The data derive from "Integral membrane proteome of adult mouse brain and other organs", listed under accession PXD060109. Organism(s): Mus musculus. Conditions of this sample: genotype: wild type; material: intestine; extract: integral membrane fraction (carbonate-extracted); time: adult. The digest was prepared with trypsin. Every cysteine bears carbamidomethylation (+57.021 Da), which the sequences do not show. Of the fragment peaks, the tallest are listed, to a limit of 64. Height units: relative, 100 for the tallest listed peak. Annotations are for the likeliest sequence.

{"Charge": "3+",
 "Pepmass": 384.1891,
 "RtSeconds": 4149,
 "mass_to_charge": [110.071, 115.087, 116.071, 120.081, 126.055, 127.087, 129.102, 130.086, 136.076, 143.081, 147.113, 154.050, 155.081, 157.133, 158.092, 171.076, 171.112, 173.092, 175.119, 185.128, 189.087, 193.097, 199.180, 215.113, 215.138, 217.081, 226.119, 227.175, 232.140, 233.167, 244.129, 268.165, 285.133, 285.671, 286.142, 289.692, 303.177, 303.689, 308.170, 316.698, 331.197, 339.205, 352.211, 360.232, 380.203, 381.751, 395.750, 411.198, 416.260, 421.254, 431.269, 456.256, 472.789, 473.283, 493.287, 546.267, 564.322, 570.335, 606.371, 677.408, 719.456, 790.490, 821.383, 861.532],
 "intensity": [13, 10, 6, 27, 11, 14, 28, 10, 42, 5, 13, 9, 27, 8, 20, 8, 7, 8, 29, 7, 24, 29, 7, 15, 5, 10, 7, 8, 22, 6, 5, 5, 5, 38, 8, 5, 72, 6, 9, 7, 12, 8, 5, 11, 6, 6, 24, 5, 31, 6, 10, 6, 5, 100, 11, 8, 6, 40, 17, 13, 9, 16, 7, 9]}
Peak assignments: y1+ +K = 147.11 | y4+ +HFD = 546.27 | y6+ +FQ = 821.38 | y6++ = 411.20 | b2+ +SE = 217.08 | y1-H2O+ = 129.10 | y1-NH3+ = 130.09 | y2-H2O+ = 244.13 | a2+ = 189.09 | immonium H = 110.07 | immonium F = 120.08
Candidates, best first: {"SELFQHFDK": "90%"}
Molecular formula: C53H75N13O16
Mass error: -0.0 ppm
Matched intensity: 16%
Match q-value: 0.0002
From protein: ATP-binding cassette sub-family G member 5 (Abcg5, Q99PE8)
Order not shown by the fragments: S1-E2, F4-Q5, H6-D8
Likely also present: GKGHLLLAATPGLAGR, charge 4, m/z 383.73; its peaks: y1+ = 175.12 | y2+ = 232.14 | y3+ = 303.18 | b4+ = 380.20 | y4+ = 416.26 | y5+ = 473.28 | b5+ = 493.29 | y6+ = 570.34 | b6+ = 606.37 | b7+ = 719.46 | b8+ = 790.49 | b9+ = 861.53